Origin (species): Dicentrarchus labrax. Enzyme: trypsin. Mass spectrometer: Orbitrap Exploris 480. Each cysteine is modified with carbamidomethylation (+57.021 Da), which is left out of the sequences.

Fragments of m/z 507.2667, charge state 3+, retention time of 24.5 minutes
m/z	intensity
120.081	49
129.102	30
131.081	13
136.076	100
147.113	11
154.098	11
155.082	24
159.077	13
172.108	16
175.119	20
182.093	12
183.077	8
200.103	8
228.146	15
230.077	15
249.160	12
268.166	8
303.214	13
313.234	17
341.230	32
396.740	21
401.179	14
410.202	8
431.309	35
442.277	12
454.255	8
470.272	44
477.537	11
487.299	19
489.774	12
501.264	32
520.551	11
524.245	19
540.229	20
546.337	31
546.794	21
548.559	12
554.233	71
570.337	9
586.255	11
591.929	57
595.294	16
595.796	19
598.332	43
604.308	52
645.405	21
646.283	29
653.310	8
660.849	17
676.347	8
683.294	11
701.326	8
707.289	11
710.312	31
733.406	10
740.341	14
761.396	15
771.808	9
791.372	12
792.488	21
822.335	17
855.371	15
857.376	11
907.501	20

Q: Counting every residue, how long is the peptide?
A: 13 residues long.

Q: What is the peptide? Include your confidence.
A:
1) QAIDNADFVDKRK (99%)

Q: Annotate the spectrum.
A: 147.113: y1, 303.214: y2, 431.309: y3, 546.337: y4, 645.405: y5, 396.740: y6^2, 907.501: y7, 454.255: y7^2, 489.774: y8^2, 546.794: y9^2, 604.308: y10^2, 660.849: y11^2, 200.103: b2, 129.102: y1-18, 595.796: y10-17^2, 182.093: b2-18, 183.077: b2-17, 410.202: b4-18, 524.245: b5-18, 710.312: b7-18, 857.376: b8-18, 172.108: a2, 501.264: parent-18^3, 120.081: F immonium
Probably co-isolated: ASDSLM(+15.99)SMR, 2+, precursor 507.22. Ions: 159.077: b2, 175.119: y1, 540.229: y4, 653.310: y5, 740.341: y6, 855.371: y7